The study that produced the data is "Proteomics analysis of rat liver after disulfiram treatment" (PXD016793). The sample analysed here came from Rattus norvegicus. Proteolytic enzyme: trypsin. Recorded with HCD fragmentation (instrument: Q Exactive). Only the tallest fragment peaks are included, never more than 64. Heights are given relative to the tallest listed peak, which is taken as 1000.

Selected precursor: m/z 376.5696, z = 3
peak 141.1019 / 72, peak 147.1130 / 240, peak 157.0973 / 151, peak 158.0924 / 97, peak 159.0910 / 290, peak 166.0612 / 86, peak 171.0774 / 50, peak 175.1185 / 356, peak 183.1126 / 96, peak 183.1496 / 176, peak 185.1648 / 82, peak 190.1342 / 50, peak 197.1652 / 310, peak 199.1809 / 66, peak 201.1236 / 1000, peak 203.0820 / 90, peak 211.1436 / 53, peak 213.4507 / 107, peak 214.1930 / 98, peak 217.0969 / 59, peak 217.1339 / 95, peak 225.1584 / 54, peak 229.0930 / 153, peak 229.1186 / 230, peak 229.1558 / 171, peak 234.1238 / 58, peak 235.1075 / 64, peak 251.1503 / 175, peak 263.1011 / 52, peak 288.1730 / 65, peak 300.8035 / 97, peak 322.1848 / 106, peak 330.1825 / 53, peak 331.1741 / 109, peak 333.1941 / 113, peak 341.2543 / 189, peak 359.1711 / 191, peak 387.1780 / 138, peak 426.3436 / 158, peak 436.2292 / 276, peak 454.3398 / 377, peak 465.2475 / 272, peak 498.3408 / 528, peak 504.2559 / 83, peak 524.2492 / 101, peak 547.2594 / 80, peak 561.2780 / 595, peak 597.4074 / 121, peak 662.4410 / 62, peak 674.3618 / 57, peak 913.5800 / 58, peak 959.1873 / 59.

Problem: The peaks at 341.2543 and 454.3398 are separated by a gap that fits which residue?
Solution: Observed difference: 113.0855. Matching residue: leucine or isoleucine (L/I). Residue mass: 113.0841.

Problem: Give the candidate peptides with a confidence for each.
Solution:
1) KIVILGGNWK, 99%

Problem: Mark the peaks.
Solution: 147.1130 y1 | 333.1941 y2 | 504.2559 y4 | 561.2780 y5 | 674.3618 y6 | 341.2543 b3 | 454.3398 b4 | 225.1584 b2-NH3 | 214.1930 a2 | 426.3436 a4 | 229.0930 internal-GGN | 159.0910 Imm-W

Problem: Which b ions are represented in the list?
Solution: b3 and b4.

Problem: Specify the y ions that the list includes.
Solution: y1, y2, y4, y5 and y6.

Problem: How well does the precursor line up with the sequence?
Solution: Computed m/z 376.5694, giving +0.6 ppm error.

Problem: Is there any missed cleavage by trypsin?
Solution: 1, namely after K1.